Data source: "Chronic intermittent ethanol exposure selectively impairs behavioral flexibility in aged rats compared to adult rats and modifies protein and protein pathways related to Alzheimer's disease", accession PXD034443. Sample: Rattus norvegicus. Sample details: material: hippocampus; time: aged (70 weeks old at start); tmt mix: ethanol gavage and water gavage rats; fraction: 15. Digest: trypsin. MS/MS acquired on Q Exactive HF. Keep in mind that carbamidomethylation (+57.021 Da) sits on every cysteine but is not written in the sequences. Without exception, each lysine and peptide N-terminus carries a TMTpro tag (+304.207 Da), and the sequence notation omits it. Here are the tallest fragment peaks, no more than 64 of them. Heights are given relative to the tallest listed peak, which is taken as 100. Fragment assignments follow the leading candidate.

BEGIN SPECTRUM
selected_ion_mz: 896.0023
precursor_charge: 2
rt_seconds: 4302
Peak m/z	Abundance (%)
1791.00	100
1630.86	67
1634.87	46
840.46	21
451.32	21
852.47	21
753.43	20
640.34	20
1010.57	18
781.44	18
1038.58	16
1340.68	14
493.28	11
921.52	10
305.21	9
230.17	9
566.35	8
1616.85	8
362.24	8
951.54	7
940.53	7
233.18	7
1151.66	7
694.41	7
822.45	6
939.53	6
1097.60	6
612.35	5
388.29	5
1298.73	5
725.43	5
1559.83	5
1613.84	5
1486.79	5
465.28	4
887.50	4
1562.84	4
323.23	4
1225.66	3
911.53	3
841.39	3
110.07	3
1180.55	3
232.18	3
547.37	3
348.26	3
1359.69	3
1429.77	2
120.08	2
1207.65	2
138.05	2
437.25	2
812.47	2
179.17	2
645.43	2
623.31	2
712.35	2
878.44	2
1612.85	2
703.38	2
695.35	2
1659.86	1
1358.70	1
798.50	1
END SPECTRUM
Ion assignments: 120.08 imm F; 305.21 tag ion; 362.24 b1; 451.32 y1; 465.28 a2; 493.28 b2; 566.35 y2; 612.35 a3; 640.34 b3; 694.41 y3; 725.43 a4; 753.43 b4; 781.44 y4; 812.47 a5; 822.45 b5-H2O; 840.46 b5; 852.47 y5; 887.50 p-NH3(2+); 911.53 a6; 921.52 b6-H2O; 939.53 b6; 940.53 b6 M+1; 951.54 y6; 1010.57 b7; 1038.58 y7; 1097.60 b8; 1151.66 y8; 1207.65 b9-H2O; 1225.66 b9; 1298.73 y9; 1340.68 b10; 1429.77 y10; 1791.00 p
Sequences that fit:
1. GMFLSVASQDK (99%)
Formula: C67[13C]14H133N15[15N]4O23S
Measured neutral mass: 1789.990 Da
Stretches of unproven order: none